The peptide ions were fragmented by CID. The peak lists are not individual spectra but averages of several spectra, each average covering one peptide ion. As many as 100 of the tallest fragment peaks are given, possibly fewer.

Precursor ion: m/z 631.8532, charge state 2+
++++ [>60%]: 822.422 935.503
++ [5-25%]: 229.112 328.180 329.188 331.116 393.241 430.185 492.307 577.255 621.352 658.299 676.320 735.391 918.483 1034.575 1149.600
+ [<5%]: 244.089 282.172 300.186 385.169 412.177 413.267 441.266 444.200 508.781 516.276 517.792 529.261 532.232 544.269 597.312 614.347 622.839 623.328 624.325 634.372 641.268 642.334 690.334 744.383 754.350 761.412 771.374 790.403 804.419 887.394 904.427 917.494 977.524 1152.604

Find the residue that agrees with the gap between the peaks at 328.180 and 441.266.
The gap comes to 113.086. The residue that fits is leucine or isoleucine (L/I), residue mass 113.084.

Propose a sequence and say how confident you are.
LDVLSNEVFVK (99%)

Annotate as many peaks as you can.
b2 = 229.112, internal NE = 244.089, a3 = 300.186, b3 = 328.180, b3 iso1 = 329.188, internal SNE = 331.116, y3 = 393.241, a4 = 413.267, internal SNEV = 430.185, b4 = 441.266, internal LSNE = 444.200, y4 = 492.307, y9-H2O²⁺ = 508.781, y9²⁺ = 517.792, a6 = 614.347, y5 = 621.352, prec-H2O²⁺ = 622.839, prec-NH3²⁺ = 623.328, b6-H2O = 624.325, b6 = 642.334, y6 = 735.391, b7-NH3 = 754.350, b7 = 771.374, y7-H2O = 804.419, y7 = 822.422, y8-H2O = 917.494, y8-NH3 = 918.483, y8 = 935.503, y9 = 1034.575, y10 = 1149.600

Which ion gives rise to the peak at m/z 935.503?
The peak at m/z 935.503 is assigned to y8, which represents the last 8 residues (LSNEVFVK), charge 1+.